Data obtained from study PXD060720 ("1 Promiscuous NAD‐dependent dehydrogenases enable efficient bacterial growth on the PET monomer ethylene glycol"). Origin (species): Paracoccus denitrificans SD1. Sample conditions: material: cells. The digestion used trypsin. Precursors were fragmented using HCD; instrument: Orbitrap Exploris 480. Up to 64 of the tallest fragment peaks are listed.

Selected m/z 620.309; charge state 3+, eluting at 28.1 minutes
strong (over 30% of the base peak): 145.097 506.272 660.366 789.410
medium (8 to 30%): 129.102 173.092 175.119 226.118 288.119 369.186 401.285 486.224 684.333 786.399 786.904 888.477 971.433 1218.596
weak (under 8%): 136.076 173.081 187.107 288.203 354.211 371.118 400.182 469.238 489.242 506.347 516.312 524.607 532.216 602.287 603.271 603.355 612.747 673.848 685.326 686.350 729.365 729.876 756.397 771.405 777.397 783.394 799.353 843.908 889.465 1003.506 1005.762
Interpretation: TADPQKNTDVEGSDIIR
Probability correct: 99%
Mods: none; Monoisotopic mass: 1857.9068 Da; Backbone bonds with an ion: 12 of 16; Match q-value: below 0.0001; Observed mass: 1857.905 Da
What each peak is: 145.097: a2; 173.092: b2; 175.119: y1; 226.118: int. PQ; 288.119: b3; 288.203: y2; 354.211: int. PQK; 369.186: b7-H2O++; 401.285: y3; 469.238: int. DPQK; 486.224: b9++; 516.312: y4; 524.607: y14+++; 660.366: y6; 673.848: y12++; 684.333: int. PQKNTD; 729.365: y13-NH3++; 771.405: y7-H2O; 777.397: y14-H2O++; 786.399: y14++; 786.904: y14++ M+1; 789.410: y7; 843.908: y15++; 888.477: y8; 971.433: b9; 1003.506: y9; 1218.596: y11